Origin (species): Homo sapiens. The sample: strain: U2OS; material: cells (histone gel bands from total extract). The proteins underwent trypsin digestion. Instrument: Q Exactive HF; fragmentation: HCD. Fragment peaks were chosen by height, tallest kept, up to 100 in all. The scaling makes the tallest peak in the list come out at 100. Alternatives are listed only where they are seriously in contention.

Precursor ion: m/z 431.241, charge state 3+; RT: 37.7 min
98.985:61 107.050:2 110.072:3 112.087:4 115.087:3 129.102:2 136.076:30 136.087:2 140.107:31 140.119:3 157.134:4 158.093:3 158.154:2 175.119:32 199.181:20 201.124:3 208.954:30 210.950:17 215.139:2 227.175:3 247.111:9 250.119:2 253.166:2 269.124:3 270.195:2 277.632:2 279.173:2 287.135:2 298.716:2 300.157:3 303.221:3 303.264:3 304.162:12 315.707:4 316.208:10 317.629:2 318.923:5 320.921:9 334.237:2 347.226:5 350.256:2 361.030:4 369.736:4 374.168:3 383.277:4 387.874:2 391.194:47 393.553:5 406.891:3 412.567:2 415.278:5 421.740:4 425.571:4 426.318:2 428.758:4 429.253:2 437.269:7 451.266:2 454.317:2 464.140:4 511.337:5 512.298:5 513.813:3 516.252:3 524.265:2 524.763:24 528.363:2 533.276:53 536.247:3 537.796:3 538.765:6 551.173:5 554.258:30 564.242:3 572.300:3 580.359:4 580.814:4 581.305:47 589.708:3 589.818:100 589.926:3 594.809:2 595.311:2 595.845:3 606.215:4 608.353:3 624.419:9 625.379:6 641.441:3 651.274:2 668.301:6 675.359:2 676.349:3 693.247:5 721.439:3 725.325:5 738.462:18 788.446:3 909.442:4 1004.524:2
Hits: {"LLRK[+56.0262]GNYSER": "probable, 90%"}
PTMs: propionylation on K4 | Formula: C56H94N18O17 | Explained intensity: 58% | Neutral mass: 1290.701 Da | Stretches of unproven order: none
Ions assigned: 589.818: y9++; 533.276: y8++; 581.305: y9-NH3++; 391.194: y3; 175.119: y1; 554.258: y4; 136.076: imm(Y); 524.763: y8-NH3++; 199.181: a2; 738.462: b6; 304.162: y2; 624.419: b5; 668.301: y5; 511.337: internal LRK[+56.0262]G; 512.298: internal RK[+56.0262]GN; 725.325: y6; 425.571: precursor-NH3+++; 909.442: y7; 112.087: imm(R-NH3); 580.814: y9-H2O++; 369.736: b6++; 383.277: b3; 227.175: b2; 158.093: y1-NH3; 721.439: b6-NH3; 536.247: y4-H2O; 374.168: y3-NH3; 651.274: y5-NH3; 454.317: internal LRK[+56.0262]; 270.195: internal LR; 277.632: y4++; 287.135: y2-NH3; 451.266: b7++